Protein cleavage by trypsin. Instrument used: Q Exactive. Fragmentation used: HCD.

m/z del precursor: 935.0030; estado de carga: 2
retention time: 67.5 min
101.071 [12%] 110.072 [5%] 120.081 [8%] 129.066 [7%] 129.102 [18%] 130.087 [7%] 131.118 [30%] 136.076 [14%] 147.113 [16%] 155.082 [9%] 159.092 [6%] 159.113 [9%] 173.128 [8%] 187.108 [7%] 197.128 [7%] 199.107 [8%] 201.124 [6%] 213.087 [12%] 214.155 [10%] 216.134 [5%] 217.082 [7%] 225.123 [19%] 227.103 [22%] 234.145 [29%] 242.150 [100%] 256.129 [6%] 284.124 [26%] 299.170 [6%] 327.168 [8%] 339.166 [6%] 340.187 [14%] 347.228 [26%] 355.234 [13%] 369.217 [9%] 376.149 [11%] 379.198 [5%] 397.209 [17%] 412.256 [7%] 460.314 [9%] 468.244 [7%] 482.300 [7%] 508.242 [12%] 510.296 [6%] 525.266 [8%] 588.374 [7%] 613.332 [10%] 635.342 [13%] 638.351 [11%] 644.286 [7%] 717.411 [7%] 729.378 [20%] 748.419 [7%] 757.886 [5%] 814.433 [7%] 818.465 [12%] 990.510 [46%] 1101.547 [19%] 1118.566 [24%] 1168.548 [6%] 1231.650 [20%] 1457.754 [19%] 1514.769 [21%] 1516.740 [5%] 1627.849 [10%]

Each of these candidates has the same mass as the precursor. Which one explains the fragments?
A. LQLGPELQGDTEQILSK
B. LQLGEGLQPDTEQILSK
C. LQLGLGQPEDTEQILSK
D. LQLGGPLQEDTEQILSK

The answer is A. Tally of matched b and y ions: 20 for A, 16 for B, 16 for C and 16 for D.

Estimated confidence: near certain
What each peak is:
101.071	immonium Q
129.102	y1-H2O
130.087	y1-NH3
147.113	y1
155.082	int(GP)
173.128	int(LS-CO)
199.107	int(PE-CO)
201.124	int(LS)
214.155	a2
216.134	y2-H2O
217.082	int(DT)
225.123	b2-NH3
227.103	int(PE)
234.145	y2
242.150	b2
284.124	int(GPE)
299.170	int(QLG)
340.187	int(PEL)
347.228	y3
355.234	b3
397.209	int(LGPE)
412.256	b4
460.314	y4
468.244	int(PELQ)
525.266	int(PELQG)
588.374	y5
638.351	b6
717.411	y6
729.378	y13 2+
757.886	y14 2+
814.433	y15 2+
818.465	y7
990.510	y9
1101.547	y10-NH3
1118.566	y10
1231.650	y11
1457.754	y13
1514.769	y14
1627.849	y15